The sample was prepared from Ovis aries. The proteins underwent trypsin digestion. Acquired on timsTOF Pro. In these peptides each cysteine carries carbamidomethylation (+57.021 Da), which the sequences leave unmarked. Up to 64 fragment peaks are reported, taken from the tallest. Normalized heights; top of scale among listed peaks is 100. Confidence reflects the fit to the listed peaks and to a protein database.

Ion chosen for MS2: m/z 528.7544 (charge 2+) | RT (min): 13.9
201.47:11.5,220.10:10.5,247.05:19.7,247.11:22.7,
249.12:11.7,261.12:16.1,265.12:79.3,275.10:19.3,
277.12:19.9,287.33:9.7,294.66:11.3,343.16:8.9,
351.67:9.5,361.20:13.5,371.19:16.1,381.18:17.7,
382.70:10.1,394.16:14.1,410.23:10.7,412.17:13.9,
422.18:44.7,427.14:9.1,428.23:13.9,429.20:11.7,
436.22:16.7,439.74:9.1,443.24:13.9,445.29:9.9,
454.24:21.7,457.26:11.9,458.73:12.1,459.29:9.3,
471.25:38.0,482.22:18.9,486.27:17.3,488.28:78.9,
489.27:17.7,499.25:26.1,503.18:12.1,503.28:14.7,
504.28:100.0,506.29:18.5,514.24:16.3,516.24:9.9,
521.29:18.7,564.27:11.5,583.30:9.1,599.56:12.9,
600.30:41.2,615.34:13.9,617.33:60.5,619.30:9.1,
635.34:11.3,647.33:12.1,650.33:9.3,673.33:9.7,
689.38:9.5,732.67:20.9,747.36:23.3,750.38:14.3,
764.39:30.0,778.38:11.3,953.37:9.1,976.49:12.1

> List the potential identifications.
EYFEKVNQ - fairly confident

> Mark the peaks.
y2+ 261.12
a2+ 265.12
b2-H2O+ 275.10
y3-NH3+ 343.16
y6++ 382.70
b3-H2O+ 422.18
y4-NH3+ 471.25
y4+ 488.28
int. FEKV 504.28
y5-NH3+ 600.30
y5+ 617.33
y6-NH3+ 747.36
y6+ 764.39
b6-H2O+ 778.38